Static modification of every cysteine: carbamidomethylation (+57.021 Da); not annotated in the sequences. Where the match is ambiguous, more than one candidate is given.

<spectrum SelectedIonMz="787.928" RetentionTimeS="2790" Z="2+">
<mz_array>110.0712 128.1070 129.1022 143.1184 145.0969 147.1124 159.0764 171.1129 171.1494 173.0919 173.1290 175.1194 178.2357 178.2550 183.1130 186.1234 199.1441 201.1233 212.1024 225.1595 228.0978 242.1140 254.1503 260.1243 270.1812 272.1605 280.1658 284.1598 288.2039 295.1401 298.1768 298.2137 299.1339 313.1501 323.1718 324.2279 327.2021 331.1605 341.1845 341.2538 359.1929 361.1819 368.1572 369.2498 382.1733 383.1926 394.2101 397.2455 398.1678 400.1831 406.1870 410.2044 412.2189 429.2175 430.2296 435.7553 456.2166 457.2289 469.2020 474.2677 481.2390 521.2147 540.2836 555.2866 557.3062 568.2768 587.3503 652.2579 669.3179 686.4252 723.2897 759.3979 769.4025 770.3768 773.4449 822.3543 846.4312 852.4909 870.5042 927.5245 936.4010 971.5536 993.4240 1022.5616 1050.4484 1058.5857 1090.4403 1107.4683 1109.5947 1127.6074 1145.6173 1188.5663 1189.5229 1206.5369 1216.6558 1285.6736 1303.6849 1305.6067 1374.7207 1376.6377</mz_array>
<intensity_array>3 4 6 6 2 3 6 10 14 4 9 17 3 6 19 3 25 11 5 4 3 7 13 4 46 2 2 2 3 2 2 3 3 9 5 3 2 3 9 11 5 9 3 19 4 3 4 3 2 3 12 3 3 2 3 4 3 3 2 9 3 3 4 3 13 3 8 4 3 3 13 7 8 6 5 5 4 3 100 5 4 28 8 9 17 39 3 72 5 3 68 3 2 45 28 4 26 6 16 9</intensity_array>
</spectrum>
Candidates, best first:
#1 VTASASSTPSVIIGER (99%)
PTMs: none
Calculated mass: 1573.8312 Da
Share of listed intensity explained: 50%
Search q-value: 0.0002
From protein: Copper amine oxidase-like protein (Moth_2343, Q2RG10)
Residues: 458-473
Annotation:
y(1) +R	175.1194
y(3) +GE	361.1819
y(4) +I	474.2677
y(5) +I	587.3503
y(6) +V	686.4252
y(7) +S	773.4449
y(8) +P	870.5042
y(8)^2	435.7553
y(9) +T	971.5536
y(10) +S	1058.5857
y(11) +S	1145.6173
y(12) +A	1216.6558
y(13) +S	1303.6849
y(14) +A	1374.7207
b(2) +VT	201.1233
b(3) +A	272.1605
b(4) +S	359.1929
b(5) +A	430.2296
y(8)-H2O	852.4909
y(11)-H2O	1127.6074
y(13)-H2O	1285.6736
b(2)-H2O	183.1130
b(3)-H2O	254.1503
b(4)-H2O	341.1845
b(5)-H2O	412.2189
a(2)	173.1290
int(IG-CO)	143.1184
int(TA-CO)	145.0969
int(AS)	159.0764
int(IG)	171.1129
int(TA)	173.0919
int(TAS-H2O)	242.1140
int(TAS)	260.1243
int(PSV)	284.1598
int(TASA)	331.1605
int(PSVI)	397.2455

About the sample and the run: The material is from Moorella thermoacetica ATCC 39073. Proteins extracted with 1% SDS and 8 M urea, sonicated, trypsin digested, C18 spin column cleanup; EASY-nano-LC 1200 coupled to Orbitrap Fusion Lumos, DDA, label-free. Experimental condition: strain: ATCC 39073. Protease used: trypsin. Peptides were fragmented with HCD and the spectra were recorded on Orbitrap Fusion Lumos.